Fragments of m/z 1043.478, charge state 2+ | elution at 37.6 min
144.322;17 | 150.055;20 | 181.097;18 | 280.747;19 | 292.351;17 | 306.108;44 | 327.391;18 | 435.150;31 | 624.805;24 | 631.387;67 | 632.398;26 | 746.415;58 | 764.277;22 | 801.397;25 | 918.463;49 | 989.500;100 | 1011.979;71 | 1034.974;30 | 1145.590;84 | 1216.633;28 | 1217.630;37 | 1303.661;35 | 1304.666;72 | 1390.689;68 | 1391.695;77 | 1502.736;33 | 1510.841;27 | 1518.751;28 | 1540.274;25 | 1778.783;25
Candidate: YQEM[+15.9949]QSSAGVAGDDLRNTK 99%
Mods: oxidation on M4
Elemental formula: C84H136N26O34S
Monoisotopic mass: 2084.9433 Da
Intensity explained: 55%
Backbone bonds with an ion: 9 of 18
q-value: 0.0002
Species: Sparus aurata
Order not shown by the fragments: Y1-M4, G9-V10, G12-D13, L15-K19
Peaks accounted for:
m/z 631.387: y5
m/z 746.415: y6
m/z 918.463: y8
m/z 989.500: y9
m/z 1034.974: prec-NH3++
m/z 1145.590: y11
m/z 1216.633: y12
m/z 1217.630: y12 isotope
m/z 1303.661: y13
m/z 1390.689: y14
m/z 1391.695: y14 isotope
m/z 1518.751: y15

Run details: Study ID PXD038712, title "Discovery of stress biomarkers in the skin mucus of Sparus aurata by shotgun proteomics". The sample is from Sparus aurata. Sample details: material: skin mucus; treatment: hypoxia. The protease used was trypsin. The instrument in this experiment was Q Exactive.